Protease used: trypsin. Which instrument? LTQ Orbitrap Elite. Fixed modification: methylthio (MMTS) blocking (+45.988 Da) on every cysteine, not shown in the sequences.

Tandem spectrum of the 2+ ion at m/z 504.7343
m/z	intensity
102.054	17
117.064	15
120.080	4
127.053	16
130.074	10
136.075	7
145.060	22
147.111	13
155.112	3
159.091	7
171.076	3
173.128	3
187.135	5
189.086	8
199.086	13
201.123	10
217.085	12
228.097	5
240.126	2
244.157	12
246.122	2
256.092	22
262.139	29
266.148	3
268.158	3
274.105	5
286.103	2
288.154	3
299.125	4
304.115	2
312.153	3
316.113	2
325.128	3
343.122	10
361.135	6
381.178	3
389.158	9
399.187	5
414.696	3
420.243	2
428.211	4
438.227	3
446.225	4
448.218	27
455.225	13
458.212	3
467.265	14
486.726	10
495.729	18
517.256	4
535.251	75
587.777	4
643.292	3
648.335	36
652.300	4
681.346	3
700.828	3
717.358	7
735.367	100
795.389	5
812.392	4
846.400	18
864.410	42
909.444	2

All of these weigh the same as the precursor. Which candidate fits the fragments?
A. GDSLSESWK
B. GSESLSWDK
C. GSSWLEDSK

Option B, GSESLSWDK.

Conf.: confident, 99%
Fragment annotation:
  147.111 y1+
  262.139 y2+
  448.218 y3+
  535.251 y4+
  648.335 y5+
  735.367 y6+
  864.410 y7+
  145.060 b2+
  274.105 b3+
  361.135 b4+
  717.358 y6-H2O+
  846.400 y7-H2O+
  256.092 b3-H2O+
  343.122 b4-H2O+
  117.064 a2+
  495.729 precursor-H2O++
  173.128 internal SL-CO
  201.123 internal SL
  286.103 internal SES-H2O
  288.154 internal SLS
  304.115 internal SES
  102.054 Imm-E
  159.091 Imm-W